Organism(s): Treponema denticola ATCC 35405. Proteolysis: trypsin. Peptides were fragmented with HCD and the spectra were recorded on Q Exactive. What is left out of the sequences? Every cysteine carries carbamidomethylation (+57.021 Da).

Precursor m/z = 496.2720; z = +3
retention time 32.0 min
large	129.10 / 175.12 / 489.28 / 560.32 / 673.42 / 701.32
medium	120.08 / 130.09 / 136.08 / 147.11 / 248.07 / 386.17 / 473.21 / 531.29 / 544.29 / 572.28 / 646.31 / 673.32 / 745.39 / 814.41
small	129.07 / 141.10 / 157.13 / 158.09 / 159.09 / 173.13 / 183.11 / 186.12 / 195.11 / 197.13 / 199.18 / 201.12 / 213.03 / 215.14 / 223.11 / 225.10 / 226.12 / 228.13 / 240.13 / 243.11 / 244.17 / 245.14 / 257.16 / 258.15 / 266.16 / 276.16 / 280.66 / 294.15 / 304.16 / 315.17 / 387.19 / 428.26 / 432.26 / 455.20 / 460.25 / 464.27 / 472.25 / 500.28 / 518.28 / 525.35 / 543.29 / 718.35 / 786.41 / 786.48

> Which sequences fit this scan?
* RNDSVEIIAGKER	confident, 99%

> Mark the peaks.
701.32 [b6], 560.32 [y5], 175.12 [y1], 489.28 [y4], 814.41 [b7], 572.28 [b5], 473.21 [b4], 386.17 [b3], 544.29 [a5], 258.15 [int KE], 304.16 [y2], 186.12 [int GK], 280.66 [y5^2], 786.41 [a7], 543.29 [y5-NH3], 455.20 [b4-H2O], 786.48 [y7], 472.25 [y4-NH3], 315.17 [int GKE], 158.09 [y1-NH3], 245.14 [y4^2], 432.26 [y3], 240.13 [int KE-H2O], 129.07 [int AG], 257.16 [int AGK]